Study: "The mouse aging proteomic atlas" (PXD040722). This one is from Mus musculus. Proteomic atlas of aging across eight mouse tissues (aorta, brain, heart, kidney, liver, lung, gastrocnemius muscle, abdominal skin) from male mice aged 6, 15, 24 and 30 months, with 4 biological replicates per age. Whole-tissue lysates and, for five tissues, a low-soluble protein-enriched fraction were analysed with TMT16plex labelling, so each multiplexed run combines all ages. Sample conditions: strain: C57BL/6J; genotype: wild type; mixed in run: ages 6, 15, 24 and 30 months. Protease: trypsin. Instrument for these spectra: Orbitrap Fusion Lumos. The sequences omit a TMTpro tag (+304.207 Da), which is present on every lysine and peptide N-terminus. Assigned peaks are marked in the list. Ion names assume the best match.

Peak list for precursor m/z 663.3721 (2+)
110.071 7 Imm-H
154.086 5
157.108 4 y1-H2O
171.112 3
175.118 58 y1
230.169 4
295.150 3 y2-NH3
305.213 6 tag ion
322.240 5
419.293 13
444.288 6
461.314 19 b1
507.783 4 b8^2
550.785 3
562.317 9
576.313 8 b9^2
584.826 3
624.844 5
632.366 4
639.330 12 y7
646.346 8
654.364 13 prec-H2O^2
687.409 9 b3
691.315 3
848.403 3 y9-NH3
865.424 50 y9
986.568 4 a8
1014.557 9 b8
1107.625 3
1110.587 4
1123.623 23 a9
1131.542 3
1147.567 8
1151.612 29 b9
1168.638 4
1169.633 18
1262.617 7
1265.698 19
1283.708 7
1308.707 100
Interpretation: RPEAGAAGHR
Posterior probability: 90%
PTMs: only the fixed ones; Mass error: +0.9 ppm; Intensity explained: 51%; Cleavages seen: 4 of 9; Measured neutral mass: 1324.730 Da